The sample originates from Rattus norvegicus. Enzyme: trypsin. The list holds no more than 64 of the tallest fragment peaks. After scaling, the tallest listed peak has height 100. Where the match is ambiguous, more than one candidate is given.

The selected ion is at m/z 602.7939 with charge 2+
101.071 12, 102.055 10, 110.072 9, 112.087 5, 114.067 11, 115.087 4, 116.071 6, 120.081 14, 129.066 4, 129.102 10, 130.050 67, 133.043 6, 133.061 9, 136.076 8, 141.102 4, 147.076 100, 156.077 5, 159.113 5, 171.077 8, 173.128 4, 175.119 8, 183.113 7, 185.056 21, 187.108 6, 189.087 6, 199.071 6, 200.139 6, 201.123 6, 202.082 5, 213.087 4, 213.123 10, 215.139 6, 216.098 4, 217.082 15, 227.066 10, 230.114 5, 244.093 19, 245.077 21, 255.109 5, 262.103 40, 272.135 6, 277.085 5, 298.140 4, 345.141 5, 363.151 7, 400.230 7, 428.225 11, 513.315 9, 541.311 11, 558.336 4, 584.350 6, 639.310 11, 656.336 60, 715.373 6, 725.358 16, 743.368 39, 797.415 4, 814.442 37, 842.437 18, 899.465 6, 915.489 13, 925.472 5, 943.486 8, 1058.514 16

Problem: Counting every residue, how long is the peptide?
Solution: Residue count: 11.

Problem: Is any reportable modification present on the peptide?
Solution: No modifications to list.

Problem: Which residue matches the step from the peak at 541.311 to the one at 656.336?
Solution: The gap is 115.025, which matches aspartate (D), residue mass 115.027.

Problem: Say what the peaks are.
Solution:
* 147.08 = y1
* 262.10 = y2
* 363.15 = y3
* 272.14 = b2
* 428.23 = b4
* 541.31 = b5
* 656.34 = b6
* 743.37 = b7
* 842.44 = b8
* 943.49 = b9
* 1058.51 = b10
* 129.07 = y1-H2O
* 130.05 = y1-NH3
* 244.09 = y2-H2O
* 245.08 = y2-NH3
* 345.14 = y3-H2O
* 255.11 = b2-NH3
* 639.31 = b6-NH3
* 725.36 = b7-H2O
* 925.47 = b9-H2O
* 400.23 = a4
* 513.32 = a5
* 715.37 = a7
* 814.44 = a8
* 915.49 = a9
* 159.11 = int. SV-CO
* 173.13 = int. VT-CO
* 183.11 = int. VT-H2O
* 187.11 = int. SV
* 189.09 = int. TD-CO
* 199.07 = int. TD-H2O
* 201.12 = int. VT
* 217.08 = int. TD
* 101.07 = imm(Q)
* 112.09 = imm(R-NH3)

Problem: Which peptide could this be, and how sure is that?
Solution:
1) RDGVLDSVTDQ [99%]

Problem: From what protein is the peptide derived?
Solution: Ig kappa chain C region, A allele (P01836), residues 48 to 58; number of other genes with the same peptide: 5.

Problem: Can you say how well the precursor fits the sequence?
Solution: Theoretical m/z = 602.7938, thus error = +0.1 ppm.